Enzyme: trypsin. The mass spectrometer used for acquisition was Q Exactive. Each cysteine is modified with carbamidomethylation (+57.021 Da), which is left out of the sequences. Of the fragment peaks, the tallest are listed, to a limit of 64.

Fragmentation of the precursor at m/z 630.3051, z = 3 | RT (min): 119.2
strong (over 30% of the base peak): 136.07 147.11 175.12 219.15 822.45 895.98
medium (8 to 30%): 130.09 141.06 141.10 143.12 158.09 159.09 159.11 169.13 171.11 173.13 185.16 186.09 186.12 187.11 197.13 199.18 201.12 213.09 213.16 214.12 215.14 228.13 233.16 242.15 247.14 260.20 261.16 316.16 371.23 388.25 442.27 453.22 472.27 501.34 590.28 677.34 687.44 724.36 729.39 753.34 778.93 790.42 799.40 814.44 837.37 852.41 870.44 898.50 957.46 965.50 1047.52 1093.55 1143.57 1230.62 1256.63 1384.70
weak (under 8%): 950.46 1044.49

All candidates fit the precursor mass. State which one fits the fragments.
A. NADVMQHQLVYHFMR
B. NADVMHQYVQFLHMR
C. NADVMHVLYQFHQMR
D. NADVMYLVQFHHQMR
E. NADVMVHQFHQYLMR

Final answer: A, NADVMQHQLVYHFMR.

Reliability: 99%
Ion assignments:
y1	175.12
y3	453.22
y4	590.28
y5	753.34
y6	852.41
y7	965.50
y8	1093.55
y9	1230.62
b2	186.09
a2	158.09
immonium Y	136.07